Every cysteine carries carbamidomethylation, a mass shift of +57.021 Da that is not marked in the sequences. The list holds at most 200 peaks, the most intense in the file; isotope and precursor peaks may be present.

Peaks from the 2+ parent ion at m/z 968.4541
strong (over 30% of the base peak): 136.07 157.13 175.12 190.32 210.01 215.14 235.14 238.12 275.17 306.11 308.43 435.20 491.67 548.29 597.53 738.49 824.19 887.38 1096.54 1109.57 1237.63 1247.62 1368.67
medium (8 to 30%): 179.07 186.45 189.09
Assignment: VYASM[Oxidation]MGAYAVDLLCAGK [very likely]
Modifications: oxidation on M5 | Calculated monoisotopic mass: 1934.8940 Da | Precursor error: -0.2 ppm | Source protein: ATP-dependent 6-phosphofructokinase (pfkA, B0MAK6) | Position in protein: 272-289 | Stretches of unproven order: V1-M5, G7-A8, Y9-L13, A16-K18
Interpreted peaks: y3 275.17, y4 435.20, y5 548.29, y10 1109.57, y12 1237.63, y13 1368.67, a2 235.14, internal-ASM[Oxidation] 306.11, imm Y 136.07

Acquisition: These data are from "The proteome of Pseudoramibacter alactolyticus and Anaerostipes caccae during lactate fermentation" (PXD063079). Species in the dataset: Anaerostipes caccae and Pseudoramibacter alactolyticus. Recorded for this sample: material: cells; time: mid-exponential phase. Enzyme: trypsin. Instrument used: Q Exactive. Fragmentation used: HCD.